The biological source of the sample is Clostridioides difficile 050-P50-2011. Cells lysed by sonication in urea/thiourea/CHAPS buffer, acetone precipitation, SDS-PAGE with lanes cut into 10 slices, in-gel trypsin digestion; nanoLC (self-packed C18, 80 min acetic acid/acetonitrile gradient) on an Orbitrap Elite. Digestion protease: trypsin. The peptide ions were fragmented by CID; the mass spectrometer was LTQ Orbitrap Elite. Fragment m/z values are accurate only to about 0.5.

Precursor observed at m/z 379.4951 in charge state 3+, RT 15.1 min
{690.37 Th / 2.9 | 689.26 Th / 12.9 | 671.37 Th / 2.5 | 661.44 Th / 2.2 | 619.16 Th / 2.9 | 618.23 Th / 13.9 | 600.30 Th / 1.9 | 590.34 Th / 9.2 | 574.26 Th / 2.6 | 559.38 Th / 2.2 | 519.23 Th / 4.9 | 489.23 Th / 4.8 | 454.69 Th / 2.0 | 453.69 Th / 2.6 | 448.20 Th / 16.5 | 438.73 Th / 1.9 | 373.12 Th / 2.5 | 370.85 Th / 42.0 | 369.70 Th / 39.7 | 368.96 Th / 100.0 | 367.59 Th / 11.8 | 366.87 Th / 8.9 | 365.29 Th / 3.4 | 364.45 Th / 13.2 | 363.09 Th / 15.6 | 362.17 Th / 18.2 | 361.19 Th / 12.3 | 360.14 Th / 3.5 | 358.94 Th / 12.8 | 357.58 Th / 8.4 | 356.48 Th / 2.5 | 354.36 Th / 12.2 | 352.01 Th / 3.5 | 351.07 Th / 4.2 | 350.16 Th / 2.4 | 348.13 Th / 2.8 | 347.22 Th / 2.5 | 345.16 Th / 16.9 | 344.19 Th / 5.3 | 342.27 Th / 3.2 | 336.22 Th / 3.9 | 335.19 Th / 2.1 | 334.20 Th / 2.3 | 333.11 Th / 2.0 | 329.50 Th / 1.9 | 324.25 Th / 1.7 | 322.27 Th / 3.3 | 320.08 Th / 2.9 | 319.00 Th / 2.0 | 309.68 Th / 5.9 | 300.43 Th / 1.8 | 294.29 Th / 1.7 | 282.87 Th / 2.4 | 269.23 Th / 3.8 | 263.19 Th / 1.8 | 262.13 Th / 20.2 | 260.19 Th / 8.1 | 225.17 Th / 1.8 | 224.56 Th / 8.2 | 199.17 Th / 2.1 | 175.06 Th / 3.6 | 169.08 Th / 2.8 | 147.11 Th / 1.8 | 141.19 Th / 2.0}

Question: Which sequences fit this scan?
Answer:
- TEEEEAADSR - 99%

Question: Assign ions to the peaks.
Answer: 175.06 is y1, 224.56 is y4^2+, 260.19 is y5^2+, 262.13 is y2, 345.16 is b6^2+, 448.20 is y4, 453.69 is y8^2+, 489.23 is b4, 519.23 is y5, 618.23 is b5, 619.16 is b5 isotope, 689.26 is b6, 690.37 is b6 isotope